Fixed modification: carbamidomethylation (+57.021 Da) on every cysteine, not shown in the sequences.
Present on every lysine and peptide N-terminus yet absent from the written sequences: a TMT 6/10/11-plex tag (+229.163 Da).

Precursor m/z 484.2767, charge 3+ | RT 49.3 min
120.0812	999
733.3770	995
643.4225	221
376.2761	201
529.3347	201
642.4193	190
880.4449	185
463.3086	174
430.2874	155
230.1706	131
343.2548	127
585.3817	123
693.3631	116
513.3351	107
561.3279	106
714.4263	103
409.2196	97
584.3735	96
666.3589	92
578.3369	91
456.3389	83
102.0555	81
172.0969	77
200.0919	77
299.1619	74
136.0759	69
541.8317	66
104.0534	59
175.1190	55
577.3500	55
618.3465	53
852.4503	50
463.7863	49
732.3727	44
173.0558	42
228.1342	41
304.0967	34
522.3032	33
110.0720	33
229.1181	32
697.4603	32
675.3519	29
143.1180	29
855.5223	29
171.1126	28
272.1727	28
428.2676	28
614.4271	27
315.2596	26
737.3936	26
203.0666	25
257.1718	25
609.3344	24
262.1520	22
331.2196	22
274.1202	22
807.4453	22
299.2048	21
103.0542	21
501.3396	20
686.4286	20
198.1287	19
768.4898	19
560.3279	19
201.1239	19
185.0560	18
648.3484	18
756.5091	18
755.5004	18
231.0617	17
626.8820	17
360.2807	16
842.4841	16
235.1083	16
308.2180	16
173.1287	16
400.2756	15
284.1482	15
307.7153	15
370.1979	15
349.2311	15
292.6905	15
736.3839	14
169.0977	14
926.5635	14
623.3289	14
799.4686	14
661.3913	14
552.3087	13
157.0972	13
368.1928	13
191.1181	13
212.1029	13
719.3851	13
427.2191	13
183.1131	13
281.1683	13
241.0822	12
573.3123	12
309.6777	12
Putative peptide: LLEEAGSLFSR
Posterior probability: 0.99
Mods: only the fixed ones
Calculated mass: 1449.8030 Da
Precursor error: +3.6 ppm
Share of listed intensity explained: 31%
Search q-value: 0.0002
From protein: Spectrin repeat containing, nuclear envelope family member 3 (Syne3, A0ABK0KWW8)
Protein positions: 173-183
Measured neutral mass: 1449.808 Da
Annotated peaks: 102.0555 -> imm(E), 120.0812 -> imm(F), 175.1190 -> y1, 230.1706 -> tag ion, 262.1520 -> y2, 315.2596 -> a1, 343.2548 -> b1, 409.2196 -> y3, 456.3389 -> b2, 522.3032 -> y4, 585.3817 -> b3, 609.3344 -> y5, 648.3484 -> y6-H2O, 666.3589 -> y6, 686.4286 -> a4, 714.4263 -> b4, 719.3851 -> y7-H2O, 737.3936 -> y7, 842.4841 -> b6
Probable second peptide in the scan: LWLLDDSK/3 at m/z 483.29, with 376.2761 -> y1, 463.3086 -> y2, 529.3347 -> b2, 578.3369 -> y3, 642.4193 -> b3, 693.3631 -> y4, 755.5004 -> b4

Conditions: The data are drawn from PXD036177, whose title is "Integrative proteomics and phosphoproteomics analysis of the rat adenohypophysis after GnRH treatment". The specimen is from Rattus norvegicus. Conditions of this sample: material: adenohypophysis; multiplexed conditions: negative control and GnRH (gonadorelin) treated. The peptides come from proteins digested with trypsin. Fragment spectra were generated by HCD and measured on Q Exactive HF.